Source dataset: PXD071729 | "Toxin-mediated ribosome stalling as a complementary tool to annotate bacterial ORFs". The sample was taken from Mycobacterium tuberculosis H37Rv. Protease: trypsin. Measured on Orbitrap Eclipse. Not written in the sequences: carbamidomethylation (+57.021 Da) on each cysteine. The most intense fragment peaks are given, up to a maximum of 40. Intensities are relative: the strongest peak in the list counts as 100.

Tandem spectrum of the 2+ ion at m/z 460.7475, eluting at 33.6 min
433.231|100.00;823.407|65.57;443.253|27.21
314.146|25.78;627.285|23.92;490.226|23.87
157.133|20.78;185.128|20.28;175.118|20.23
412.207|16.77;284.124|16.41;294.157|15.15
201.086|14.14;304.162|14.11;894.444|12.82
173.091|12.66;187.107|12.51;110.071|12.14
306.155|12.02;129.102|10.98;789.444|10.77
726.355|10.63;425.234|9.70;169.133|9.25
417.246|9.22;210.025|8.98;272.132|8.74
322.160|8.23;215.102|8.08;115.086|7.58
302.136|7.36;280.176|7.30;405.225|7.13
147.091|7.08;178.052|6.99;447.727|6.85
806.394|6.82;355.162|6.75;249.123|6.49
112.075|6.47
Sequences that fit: {"MGTTLAAQK": "80%", "ALTM[+15.9949]ALER": "10%"}
More than one sequence is compatible with the scan.
Precursor neutral mass: 919.480 Da
Annotation (first sequence): y4 = 417.25 | y8 = 789.44 | y1-H2O = 129.10
Further peaks fit a co-eluting peptide: IAAETAPVHGEER (3+, m/z 460.57): y1 = 175.12 | b2 = 185.13 | y2 = 304.16 | y4 = 490.23 | y5 = 627.29 | y6 = 726.36 | y7 = 823.41 | y8 = 894.44